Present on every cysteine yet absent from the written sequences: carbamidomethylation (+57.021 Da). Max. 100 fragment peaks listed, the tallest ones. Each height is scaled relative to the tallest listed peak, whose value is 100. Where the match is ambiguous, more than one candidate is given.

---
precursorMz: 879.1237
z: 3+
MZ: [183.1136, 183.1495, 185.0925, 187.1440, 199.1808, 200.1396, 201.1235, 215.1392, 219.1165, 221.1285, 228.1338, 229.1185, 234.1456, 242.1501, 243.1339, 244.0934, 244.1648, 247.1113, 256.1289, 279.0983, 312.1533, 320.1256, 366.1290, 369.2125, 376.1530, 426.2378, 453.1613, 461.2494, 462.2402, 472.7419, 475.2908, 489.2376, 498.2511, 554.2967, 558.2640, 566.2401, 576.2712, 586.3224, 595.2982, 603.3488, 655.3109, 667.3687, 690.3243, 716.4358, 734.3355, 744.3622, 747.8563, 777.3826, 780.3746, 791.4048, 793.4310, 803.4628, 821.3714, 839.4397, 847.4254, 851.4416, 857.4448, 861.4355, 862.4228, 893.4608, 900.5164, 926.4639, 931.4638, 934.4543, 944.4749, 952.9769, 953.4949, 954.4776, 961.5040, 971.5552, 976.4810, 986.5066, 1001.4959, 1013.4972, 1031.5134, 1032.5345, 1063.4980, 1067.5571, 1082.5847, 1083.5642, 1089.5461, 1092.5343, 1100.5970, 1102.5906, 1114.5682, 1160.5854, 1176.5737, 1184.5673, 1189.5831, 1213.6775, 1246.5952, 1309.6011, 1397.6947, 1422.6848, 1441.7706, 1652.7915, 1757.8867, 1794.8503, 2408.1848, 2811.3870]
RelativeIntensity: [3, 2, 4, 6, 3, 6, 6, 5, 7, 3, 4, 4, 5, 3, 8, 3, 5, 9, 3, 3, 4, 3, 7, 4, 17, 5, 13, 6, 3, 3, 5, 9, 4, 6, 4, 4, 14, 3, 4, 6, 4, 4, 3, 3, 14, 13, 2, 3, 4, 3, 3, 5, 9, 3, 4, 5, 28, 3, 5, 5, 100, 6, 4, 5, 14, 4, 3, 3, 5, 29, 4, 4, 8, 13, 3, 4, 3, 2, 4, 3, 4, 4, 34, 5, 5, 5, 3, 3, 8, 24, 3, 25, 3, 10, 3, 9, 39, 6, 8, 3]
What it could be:
1) M[Oxidation]VEISPALSSYDIIEAPSLQQLSK | very strong, 99%
Molecular formula: C116H191N27O40S
Precursor error: +1.2 ppm
Protein: NADH-ubiquinone oxidoreductase 78 kDa subunit, mitochondrial (SMACR_02450, A0A8S8ZSA0)
Position in protein: 650-673
Protein's organism: Sordaria macrospora
Precursor neutral mass: 2634.349 Da
Stretches of unproven order: M1-V2, P6-A7, Y11-D12, Q21-L22, S23-K24
Fragment annotation: b2-CH4SO = 183.1136; SP internal = 185.0925; IS internal = 201.1235; EI-CO internal = 215.1392; a2 = 219.1165; VE internal = 229.1185; y2 = 234.1456; LQ internal = 242.1501; EI internal = 243.1339; b2 = 247.1113; SPA internal = 256.1289; YD internal = 279.0983; b3-CH4SO = 312.1533; SYD internal = 366.1290; ISPA internal = 369.2125; b3 = 376.1530; PSLQ internal = 426.2378; SSYD internal = 453.1613; y4 = 475.2908; b4 = 489.2376; PSLQQ internal = 554.2967; b5-H2O = 558.2640; b5 = 576.2712; y5-NH3 = 586.3224; y5 = 603.3488; b6-H2O = 655.3109; y6 = 716.4358; b7 = 744.3622; y7 = 803.4628; b8-H2O = 839.4397; b8 = 857.4448; y8 = 900.5164; b9-H2O = 926.4639; b9 = 944.4749; y9 = 971.5552; b10-H2O = 1013.4972; b10 = 1031.5134; y10-H2O = 1082.5847; y10-NH3 = 1083.5642; y10 = 1100.5970; b11-H2O = 1176.5737; y11 = 1213.6775; b12 = 1309.6011; b13 = 1422.6848

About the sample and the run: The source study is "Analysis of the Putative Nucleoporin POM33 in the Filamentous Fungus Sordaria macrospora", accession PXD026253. The sample was sourced from Sordaria macrospora. Recorded for this sample: material: mycelium; medium: biomalt maize medium (BMM), liquid; time: 3 days growth; extract: anti-TagRFP-T pulldown, in-gel tryptic digest. Digestion was done with trypsin. MS instrument: Q Exactive HF. Where isotope peaks gave a fragment's charge, it was converted to its singly charged m/z.